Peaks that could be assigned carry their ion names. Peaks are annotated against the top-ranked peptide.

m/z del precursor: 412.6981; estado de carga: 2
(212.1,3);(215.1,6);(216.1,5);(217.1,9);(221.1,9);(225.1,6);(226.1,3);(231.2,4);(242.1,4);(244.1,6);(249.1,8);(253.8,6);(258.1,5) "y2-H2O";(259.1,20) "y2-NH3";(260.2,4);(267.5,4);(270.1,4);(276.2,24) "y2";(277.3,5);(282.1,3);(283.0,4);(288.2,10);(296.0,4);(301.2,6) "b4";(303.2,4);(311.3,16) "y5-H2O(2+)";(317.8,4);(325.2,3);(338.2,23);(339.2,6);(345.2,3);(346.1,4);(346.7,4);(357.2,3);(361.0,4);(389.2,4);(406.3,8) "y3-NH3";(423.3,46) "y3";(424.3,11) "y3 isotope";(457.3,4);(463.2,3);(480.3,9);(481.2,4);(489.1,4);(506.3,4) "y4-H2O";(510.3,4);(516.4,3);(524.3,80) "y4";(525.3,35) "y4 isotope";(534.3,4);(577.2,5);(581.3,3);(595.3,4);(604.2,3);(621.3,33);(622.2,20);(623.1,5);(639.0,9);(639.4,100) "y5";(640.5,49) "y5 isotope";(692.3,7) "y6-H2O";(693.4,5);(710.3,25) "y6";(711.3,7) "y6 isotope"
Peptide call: GGADTFTR
Certainty: 99%
Alternative assignments: -
Chemical formula: C34H53N11O13 | Precursor mass error: -0.9 ppm | Cleavages seen: 5 of 7

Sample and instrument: The material is from Arabidopsis thaliana. The sample: genotype: DCS6 overexpression (YFP tag); treatment: immunoprecipitation bait DCS6 (YFP tag). Peptides were produced with trypsin as the protease. Fragment spectra were generated by HCD and measured on Orbitrap Fusion. The fragment scans are low resolution (about ±0.5 m/z).